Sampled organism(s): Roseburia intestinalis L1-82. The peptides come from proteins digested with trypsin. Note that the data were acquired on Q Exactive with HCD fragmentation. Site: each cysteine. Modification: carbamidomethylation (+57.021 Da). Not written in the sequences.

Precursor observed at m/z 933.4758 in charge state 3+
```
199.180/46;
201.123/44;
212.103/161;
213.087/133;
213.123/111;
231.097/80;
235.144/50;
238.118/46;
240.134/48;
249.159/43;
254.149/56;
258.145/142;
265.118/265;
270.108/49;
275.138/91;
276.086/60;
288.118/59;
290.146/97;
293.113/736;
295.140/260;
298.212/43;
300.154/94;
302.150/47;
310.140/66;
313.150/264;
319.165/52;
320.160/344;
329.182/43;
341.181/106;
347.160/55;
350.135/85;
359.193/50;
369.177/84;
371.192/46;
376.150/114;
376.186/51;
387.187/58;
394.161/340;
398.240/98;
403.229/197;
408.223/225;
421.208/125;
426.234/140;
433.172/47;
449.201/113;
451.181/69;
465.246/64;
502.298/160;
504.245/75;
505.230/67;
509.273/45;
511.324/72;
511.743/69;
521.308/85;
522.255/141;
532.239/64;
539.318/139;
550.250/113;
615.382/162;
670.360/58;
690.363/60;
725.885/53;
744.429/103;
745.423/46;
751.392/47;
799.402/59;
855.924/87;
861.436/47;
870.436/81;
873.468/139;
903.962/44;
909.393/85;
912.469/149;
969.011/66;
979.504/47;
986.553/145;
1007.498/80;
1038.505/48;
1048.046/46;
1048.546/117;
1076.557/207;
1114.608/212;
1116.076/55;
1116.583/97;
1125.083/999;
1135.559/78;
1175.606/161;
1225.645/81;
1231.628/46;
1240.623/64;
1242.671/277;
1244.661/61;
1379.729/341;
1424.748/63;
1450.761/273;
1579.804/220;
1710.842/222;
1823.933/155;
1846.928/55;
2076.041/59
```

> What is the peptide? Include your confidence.
GVYETPGGTILMEAHQQLEELVLDR
Confidence in the match: 99%

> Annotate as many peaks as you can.
212.10  internal PGG
213.09  internal ET-H2O
231.10  internal ET
265.12  internal YE-CO
290.15  y2
293.11  internal YE
302.15  b3-H2O
313.15  internal TPGG
320.16  b3
329.18  internal GGTI
371.19  internal QLE
376.15  internal YET-H2O
394.16  internal YET
403.23  y3
421.21  a4
426.23  internal PGGTI
449.20  b4
502.30  y4
522.26  a5
532.24  b5-H2O
539.32  internal PGGTIL
550.25  b5
615.38  y5
690.36  y11++
725.89  y12++
744.43  y6
855.92  y14++
873.47  y7
903.96  y15-NH3++
912.47  y15++
969.01  y16++
986.55  y8
1048.05  y18++
1076.56  y19++
1114.61  y9
1116.08  y20-H2O++
1116.58  y20-H2O++ isotope
1125.08  y20++
1175.61  y21++
1225.65  y10-NH3
1242.67  y10
1379.73  y11
1450.76  y12
1579.80  y13
1710.84  y14
1823.93  y15

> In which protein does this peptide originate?
Argininosuccinate synthase (argG, C7GEI5), residues 273 to 297.

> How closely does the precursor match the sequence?
Since the calculated m/z is 933.4725, the error works out to +3.5 ppm.